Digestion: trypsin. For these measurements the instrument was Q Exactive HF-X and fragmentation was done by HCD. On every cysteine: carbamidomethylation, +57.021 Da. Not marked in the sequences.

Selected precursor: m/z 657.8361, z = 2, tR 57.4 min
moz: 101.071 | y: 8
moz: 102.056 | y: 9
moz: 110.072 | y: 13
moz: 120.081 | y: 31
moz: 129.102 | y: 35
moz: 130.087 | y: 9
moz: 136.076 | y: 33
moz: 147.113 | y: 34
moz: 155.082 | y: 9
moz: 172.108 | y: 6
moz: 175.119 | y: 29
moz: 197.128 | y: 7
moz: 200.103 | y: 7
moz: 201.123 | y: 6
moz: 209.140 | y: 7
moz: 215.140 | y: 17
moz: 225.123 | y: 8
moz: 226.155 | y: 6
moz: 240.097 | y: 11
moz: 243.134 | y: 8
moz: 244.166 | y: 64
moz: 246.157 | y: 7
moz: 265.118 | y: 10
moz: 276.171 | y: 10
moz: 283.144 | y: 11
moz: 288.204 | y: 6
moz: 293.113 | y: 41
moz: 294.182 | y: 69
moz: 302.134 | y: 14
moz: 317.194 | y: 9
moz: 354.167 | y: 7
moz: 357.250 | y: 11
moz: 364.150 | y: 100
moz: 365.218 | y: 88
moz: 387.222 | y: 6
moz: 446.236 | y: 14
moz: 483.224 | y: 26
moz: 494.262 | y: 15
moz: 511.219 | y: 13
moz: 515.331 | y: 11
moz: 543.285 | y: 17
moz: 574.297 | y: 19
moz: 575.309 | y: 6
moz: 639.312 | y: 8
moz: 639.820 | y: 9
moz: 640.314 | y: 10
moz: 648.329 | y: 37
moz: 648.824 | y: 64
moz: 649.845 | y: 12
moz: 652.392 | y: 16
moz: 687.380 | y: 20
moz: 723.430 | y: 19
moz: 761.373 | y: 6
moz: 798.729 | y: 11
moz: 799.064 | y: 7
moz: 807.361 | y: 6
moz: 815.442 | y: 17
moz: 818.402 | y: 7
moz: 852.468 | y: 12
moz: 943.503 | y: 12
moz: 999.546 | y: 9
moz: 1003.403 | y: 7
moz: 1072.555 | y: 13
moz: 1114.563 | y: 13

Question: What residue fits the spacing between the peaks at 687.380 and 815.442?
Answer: The distance between the peaks is 128.062, which fits the residue mass of glutamine (Q), 128.059.

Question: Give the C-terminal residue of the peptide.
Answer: R, that is, arginine.

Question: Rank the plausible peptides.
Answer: ELEQQLQEAAR (confident)

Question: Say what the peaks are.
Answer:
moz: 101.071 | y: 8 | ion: immonium Q
moz: 102.056 | y: 9 | ion: a1
moz: 110.072 | y: 13 | ion: none
moz: 120.081 | y: 31 | ion: none
moz: 129.102 | y: 35 | ion: none
moz: 130.087 | y: 9 | ion: none
moz: 136.076 | y: 33 | ion: none
moz: 147.113 | y: 34 | ion: none
moz: 155.082 | y: 9 | ion: none
moz: 172.108 | y: 6 | ion: none
moz: 175.119 | y: 29 | ion: y1
moz: 197.128 | y: 7 | ion: none
moz: 200.103 | y: 7 | ion: none
moz: 201.123 | y: 6 | ion: none
moz: 209.140 | y: 7 | ion: none
moz: 215.140 | y: 17 | ion: a2
moz: 225.123 | y: 8 | ion: b2-H2O
moz: 226.155 | y: 6 | ion: none
moz: 240.097 | y: 11 | ion: none
moz: 243.134 | y: 8 | ion: b2
moz: 244.166 | y: 64 | ion: none
moz: 246.157 | y: 7 | ion: y2
moz: 265.118 | y: 10 | ion: none
moz: 276.171 | y: 10 | ion: none
moz: 283.144 | y: 11 | ion: none
moz: 288.204 | y: 6 | ion: none
moz: 293.113 | y: 41 | ion: none
moz: 294.182 | y: 69 | ion: none
moz: 302.134 | y: 14 | ion: none
moz: 317.194 | y: 9 | ion: y3
moz: 354.167 | y: 7 | ion: b3-H2O
moz: 357.250 | y: 11 | ion: none
moz: 364.150 | y: 100 | ion: none
moz: 365.218 | y: 88 | ion: none
moz: 387.222 | y: 6 | ion: none
moz: 446.236 | y: 14 | ion: y4
moz: 483.224 | y: 26 | ion: none
moz: 494.262 | y: 15 | ion: none
moz: 511.219 | y: 13 | ion: none
moz: 515.331 | y: 11 | ion: none
moz: 543.285 | y: 17 | ion: none
moz: 574.297 | y: 19 | ion: y5
moz: 575.309 | y: 6 | ion: none
moz: 639.312 | y: 8 | ion: none
moz: 639.820 | y: 9 | ion: none
moz: 640.314 | y: 10 | ion: none
moz: 648.329 | y: 37 | ion: none
moz: 648.824 | y: 64 | ion: prec-H2O++
moz: 649.845 | y: 12 | ion: none
moz: 652.392 | y: 16 | ion: none
moz: 687.380 | y: 20 | ion: y6
moz: 723.430 | y: 19 | ion: none
moz: 761.373 | y: 6 | ion: none
moz: 798.729 | y: 11 | ion: none
moz: 799.064 | y: 7 | ion: none
moz: 807.361 | y: 6 | ion: none
moz: 815.442 | y: 17 | ion: y7
moz: 818.402 | y: 7 | ion: none
moz: 852.468 | y: 12 | ion: none
moz: 943.503 | y: 12 | ion: y8
moz: 999.546 | y: 9 | ion: none
moz: 1003.403 | y: 7 | ion: none
moz: 1072.555 | y: 13 | ion: y9
moz: 1114.563 | y: 13 | ion: none

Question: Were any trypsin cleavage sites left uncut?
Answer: Count: 0.